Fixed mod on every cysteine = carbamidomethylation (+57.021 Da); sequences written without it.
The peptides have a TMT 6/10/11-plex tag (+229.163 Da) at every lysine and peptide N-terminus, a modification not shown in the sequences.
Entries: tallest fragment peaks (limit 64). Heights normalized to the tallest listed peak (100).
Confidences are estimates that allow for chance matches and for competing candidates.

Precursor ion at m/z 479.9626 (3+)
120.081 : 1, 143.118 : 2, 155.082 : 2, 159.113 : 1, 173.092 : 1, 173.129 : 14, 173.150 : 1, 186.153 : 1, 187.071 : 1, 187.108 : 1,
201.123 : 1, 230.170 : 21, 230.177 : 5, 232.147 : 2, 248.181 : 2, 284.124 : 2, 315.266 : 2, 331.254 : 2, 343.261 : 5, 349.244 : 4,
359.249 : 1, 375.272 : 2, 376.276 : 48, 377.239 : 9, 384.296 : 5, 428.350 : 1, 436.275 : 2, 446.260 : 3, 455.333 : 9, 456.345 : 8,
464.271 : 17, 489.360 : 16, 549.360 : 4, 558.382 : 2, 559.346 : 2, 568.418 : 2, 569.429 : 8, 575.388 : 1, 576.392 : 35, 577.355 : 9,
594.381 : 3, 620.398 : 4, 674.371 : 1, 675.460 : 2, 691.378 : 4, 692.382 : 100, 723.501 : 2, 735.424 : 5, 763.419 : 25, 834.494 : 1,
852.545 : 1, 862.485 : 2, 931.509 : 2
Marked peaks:
ion	m/z
imm. F	120.081
VS-CO internal	159.113
SL-CO internal	173.129
DA internal	187.071
VS internal	187.108
SL internal	201.123
tag ion	230.170
a1	349.244
y1-NH3	359.249
y1	376.276
b1	377.239
a2	436.275
b2-H2O	446.260
b2	464.271
y2	489.360
a3	549.360
y3-H2O	558.382
b3-H2O	559.346
y3	576.392
b3	577.355
b4-H2O	674.371
y4	675.460
b4	692.382
a5	735.424
b5	763.419
a6	834.494
b6	862.485
b7-H2O	931.509
Top candidate: FSLDAVSLK - confident
Modified residues: only the fixed ones | Formula: C61[13C]8H114N12[15N]2O18 | Theoretical neutral mass: 1436.8645 Da | Precursor error: +1.0 ppm | Bond coverage: 8 of 8 | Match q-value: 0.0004 | Taxon: Homo sapiens | Order not shown by the fragments: none

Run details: The sample was prepared from Homo sapiens. The digest was prepared with trypsin. Tandem mass spectra were obtained on Q Exactive HF by means of HCD fragmentation.